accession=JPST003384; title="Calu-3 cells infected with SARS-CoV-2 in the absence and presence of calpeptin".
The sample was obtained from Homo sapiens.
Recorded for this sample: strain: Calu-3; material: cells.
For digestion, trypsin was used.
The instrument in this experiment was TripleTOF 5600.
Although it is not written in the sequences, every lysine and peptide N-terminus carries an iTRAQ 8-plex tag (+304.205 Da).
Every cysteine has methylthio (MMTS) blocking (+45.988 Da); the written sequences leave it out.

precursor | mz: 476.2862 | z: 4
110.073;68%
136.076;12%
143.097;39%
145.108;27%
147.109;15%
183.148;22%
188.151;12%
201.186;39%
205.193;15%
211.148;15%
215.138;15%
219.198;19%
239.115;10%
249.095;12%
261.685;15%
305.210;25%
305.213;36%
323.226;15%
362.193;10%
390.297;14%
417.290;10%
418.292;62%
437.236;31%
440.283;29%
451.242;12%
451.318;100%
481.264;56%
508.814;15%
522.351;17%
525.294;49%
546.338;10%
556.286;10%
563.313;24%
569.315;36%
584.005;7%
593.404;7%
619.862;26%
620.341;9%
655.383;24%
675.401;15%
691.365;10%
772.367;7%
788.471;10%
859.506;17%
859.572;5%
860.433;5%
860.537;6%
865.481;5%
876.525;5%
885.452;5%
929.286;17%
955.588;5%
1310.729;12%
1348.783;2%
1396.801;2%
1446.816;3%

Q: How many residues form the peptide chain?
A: Residues: 12.

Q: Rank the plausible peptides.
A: IQELAHELAAAK
ID confidence: almost certain, 99%
Close rivals: -

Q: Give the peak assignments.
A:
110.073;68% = imm(H)
136.076;12% = unknown
143.097;39% = unknown
145.108;27% = unknown
147.109;15% = unknown
183.148;22% = unknown
188.151;12% = unknown
201.186;39% = unknown
205.193;15% = unknown
211.148;15% = unknown
215.138;15% = unknown
219.198;19% = unknown
239.115;10% = unknown
249.095;12% = unknown
261.685;15% = y2 2+
305.210;25% = unknown
305.213;36% = whole tag
323.226;15% = unknown
362.193;10% = unknown
390.297;14% = a1
417.290;10% = unknown
418.292;62% = b1
437.236;31% = unknown
440.283;29% = unknown
451.242;12% = unknown
451.318;100% = y1
481.264;56% = unknown
508.814;15% = unknown
522.351;17% = y2
525.294;49% = unknown
546.338;10% = unknown
556.286;10% = unknown
563.313;24% = b7 2+
569.315;36% = unknown
584.005;7% = unknown
593.404;7% = y3
619.862;26% = b8 2+
620.341;9% = unknown
655.383;24% = b9 2+
675.401;15% = b3
691.365;10% = unknown
772.367;7% = unknown
788.471;10% = b4
859.506;17% = b5
859.572;5% = unknown
860.433;5% = unknown
860.537;6% = unknown
865.481;5% = unknown
876.525;5% = unknown
885.452;5% = unknown
929.286;17% = unknown
955.588;5% = unknown
1310.729;12% = unknown
1348.783;2% = unknown
1396.801;2% = unknown
1446.816;3% = unknown